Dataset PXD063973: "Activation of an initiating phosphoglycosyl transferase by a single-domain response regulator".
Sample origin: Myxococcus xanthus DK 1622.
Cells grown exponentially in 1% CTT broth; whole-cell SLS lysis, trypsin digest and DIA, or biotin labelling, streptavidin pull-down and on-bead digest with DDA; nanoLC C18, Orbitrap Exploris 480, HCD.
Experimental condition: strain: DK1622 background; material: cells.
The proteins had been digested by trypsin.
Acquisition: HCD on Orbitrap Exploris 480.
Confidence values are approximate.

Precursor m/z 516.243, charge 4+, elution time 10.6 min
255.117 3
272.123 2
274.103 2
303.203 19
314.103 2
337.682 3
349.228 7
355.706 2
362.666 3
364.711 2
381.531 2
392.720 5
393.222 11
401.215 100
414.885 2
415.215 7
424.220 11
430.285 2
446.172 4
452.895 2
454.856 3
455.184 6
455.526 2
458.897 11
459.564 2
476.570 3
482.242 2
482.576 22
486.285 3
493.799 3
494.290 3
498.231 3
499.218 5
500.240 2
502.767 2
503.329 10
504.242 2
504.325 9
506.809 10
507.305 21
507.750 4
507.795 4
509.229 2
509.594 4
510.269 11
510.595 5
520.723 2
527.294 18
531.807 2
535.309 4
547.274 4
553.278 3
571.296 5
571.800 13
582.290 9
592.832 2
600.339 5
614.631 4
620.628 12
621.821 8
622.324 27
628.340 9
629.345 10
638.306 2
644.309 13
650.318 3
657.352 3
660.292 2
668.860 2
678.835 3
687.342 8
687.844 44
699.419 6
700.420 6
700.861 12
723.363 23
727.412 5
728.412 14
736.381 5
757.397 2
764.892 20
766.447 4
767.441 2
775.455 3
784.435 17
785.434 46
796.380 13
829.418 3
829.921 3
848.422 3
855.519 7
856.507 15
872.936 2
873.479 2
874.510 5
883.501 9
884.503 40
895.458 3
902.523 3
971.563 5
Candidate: MADSEGASEDKEDVAPVRR (confidence 0.90)
Modified residues: none
Elemental formula: C82H136N26O34S
Intensity explained: 13%
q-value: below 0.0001
Protein: HAMP domain protein (MXAN_4562, Q1D3P3)
Neutral mass: 2060.943 Da
Residues the ladder does not order: K11-D13, V14-P16, V17-R19
Peak identities: 349.228: y6++ | 430.285: y3 | 510.269: y14+++ | 535.309: y9++ | 553.278: y15+++ | 582.290: y16+++ | 592.832: y10++ | 620.628: y17+++ | 644.309: y18+++ | 657.352: y11++ | 700.861: y12++ | 736.381: y13++ | 764.892: y14++ | 829.418: y15++ | 829.921: y15++ isotope | 872.936: y16++
Another precursor seems to contribute: RVVGDTVGVK, charge 2, m/z 515.31; its peaks: 303.203: y3 | 527.294: b5 | 628.340: b6 | 727.412: b7 | 784.435: b8 | 883.501: b9